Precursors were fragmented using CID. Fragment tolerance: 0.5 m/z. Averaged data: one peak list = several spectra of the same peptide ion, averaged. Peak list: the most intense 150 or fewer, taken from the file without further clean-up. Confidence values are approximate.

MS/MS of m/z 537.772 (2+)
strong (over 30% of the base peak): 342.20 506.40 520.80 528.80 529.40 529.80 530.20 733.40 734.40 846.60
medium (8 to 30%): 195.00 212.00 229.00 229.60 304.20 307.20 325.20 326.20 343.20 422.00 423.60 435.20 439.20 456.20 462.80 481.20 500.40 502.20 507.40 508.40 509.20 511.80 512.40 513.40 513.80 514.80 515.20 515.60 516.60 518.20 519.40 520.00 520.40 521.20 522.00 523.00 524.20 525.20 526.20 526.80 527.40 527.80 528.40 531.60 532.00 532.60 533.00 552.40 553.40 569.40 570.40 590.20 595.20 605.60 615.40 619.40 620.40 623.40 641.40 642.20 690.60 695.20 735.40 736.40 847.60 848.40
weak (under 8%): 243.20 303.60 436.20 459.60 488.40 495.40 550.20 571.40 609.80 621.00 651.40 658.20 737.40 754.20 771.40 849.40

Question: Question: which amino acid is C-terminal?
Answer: R, arginine.

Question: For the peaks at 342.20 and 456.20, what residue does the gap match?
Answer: With a residue mass of 114.04, asparagine (N) matches the gap of 114.00.

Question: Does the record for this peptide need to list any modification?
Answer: None to report.

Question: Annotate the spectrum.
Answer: 304.20 y2; 435.20 y3; 506.40 y4; 619.40 y5; 733.40 y6; 846.60 y7; 342.20 b3; 456.20 b4; 569.40 b5; 771.40 b7; 488.40 y4-H2O; 325.20 b3-NH3; 439.20 b4-NH3; 623.40 b6-NH3; 528.80 prec-H2O++; 436.20 y3 isotope; 507.40 y4 isotope; 570.40 b5 isotope; 620.40 y5 isotope; 734.40 y6 isotope; 847.60 y7 isotope

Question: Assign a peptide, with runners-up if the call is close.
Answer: NNINIAMER (very high, 99%)

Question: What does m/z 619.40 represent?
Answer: The ion y5 gives the peak at m/z 619.40; it corresponds to the last 5 residues (IAMER), charge 1+.

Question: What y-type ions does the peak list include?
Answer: y2, y3, y4, y5, y6 and y7.

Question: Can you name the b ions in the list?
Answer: b3, b4, b5 and b7.